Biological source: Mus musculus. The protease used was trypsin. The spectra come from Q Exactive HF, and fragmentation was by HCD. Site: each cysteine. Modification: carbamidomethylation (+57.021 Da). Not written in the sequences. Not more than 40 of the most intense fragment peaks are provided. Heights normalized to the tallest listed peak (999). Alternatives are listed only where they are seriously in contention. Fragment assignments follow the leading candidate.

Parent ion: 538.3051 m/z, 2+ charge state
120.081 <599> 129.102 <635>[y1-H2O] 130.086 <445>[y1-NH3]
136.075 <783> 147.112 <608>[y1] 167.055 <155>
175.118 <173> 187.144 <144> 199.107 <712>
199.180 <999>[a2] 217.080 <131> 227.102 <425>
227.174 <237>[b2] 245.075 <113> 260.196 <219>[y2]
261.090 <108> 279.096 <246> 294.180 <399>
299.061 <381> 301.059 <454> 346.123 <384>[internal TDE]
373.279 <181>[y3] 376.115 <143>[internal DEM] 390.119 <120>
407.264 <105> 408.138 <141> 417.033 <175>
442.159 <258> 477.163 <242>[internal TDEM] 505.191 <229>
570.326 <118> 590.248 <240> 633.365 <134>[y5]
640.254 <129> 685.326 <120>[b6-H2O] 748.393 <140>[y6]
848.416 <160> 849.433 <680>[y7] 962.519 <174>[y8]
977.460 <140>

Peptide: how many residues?
Its length is 9 residues.

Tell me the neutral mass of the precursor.
The m/z less the proton mass (1.00728), all multiplied by 2, is 1074.596 Da.

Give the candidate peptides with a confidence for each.
ILTDEMLLK
Confidence: 0.99

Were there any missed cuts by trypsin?
There are none.

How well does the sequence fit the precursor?
The calculated m/z is 538.3070, so the error is -3.6 ppm.

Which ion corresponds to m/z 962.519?
The annotation at m/z 962.519 is y8, which stands for the last 8 residues (LTDEMLLK), charge 1+.

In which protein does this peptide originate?
G patch domain-containing protein 4 (Gpatch4, Q3TFK5), residues 142 to 150.